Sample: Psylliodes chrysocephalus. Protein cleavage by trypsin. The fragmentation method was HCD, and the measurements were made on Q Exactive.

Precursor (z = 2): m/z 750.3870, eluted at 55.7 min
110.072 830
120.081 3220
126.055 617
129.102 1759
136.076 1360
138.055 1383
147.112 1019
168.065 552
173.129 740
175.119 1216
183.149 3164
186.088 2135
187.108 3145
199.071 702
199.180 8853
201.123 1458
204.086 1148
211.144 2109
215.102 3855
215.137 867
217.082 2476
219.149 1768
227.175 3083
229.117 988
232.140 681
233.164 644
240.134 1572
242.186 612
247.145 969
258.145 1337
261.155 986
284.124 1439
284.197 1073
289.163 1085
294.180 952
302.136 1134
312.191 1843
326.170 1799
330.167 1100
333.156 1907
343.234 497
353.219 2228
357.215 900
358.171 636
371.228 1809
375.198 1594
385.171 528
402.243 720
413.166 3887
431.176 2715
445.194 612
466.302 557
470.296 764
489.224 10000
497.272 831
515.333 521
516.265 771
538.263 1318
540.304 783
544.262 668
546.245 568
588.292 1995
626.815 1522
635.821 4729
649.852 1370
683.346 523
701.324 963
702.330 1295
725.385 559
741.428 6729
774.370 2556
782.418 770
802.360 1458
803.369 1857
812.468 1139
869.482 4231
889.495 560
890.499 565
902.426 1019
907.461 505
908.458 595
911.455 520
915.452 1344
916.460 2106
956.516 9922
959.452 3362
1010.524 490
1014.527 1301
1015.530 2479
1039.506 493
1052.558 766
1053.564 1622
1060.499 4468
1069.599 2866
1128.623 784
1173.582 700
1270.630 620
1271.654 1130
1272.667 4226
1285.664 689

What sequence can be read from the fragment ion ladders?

At charge 2+, a precursor m/z of 750.3870 gives a neutral mass of 1498.759 Da.

From a start of water plus a proton (19.018), the y ions read from the C-terminal end:
y1 175.119: +156.101 = R
y2 232.140: +57.021 = G
y3 289.163: +57.023 = G
y4 402.243: +113.080 = L/I
y5 515.333: +113.090 = L/I
y7 741.428: +226.095 = a gap consistent with E + P
y8 812.468: +71.040 = A
y9 869.482: +57.014 = G
y10 956.516: +87.034 = S
y11 1069.599: +113.083 = L/I
y13 1285.664: +216.065 = a gap consistent with D + T, or E + S
End of the y ladder to MH+: 214.10 = a gap consistent with D + V

b series, N-terminal residue first, counted from a proton (1.007):
b2 215.102: +214.095 = a gap consistent with D + V
b3 302.136: +87.034 = S
b4 431.176: +129.040 = E
b5 544.262: +113.086 = L/I

Sequence with mass gaps: (214.095 Da)SELSGA(226.095 Da)LLGGR. I and L are not distinguished.

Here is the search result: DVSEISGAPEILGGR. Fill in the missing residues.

- DV: calculated 214.095, observed 214.095
- PE: calculated 226.095, observed 226.095
Its calculated mass is 1498.763 Da, and the precursor gives 1498.759.

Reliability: high
Assignments:
y1 175.119
y2 232.140
y3 289.163
y4 402.243
y5 515.333
y7 741.428
y8 812.468
y9 869.482
y10 956.516
y11 1069.599
y13 1285.664
b2 215.102
b3 302.136
b4 431.176
b5 544.262
y11-NH3 1052.558
b3-H2O 284.124
b4-H2O 413.166
a2 187.108
a5 516.265
internal-ISG-H2O 240.134
internal-ISG 258.145
internal-ILG 284.197
internal-SEI 330.167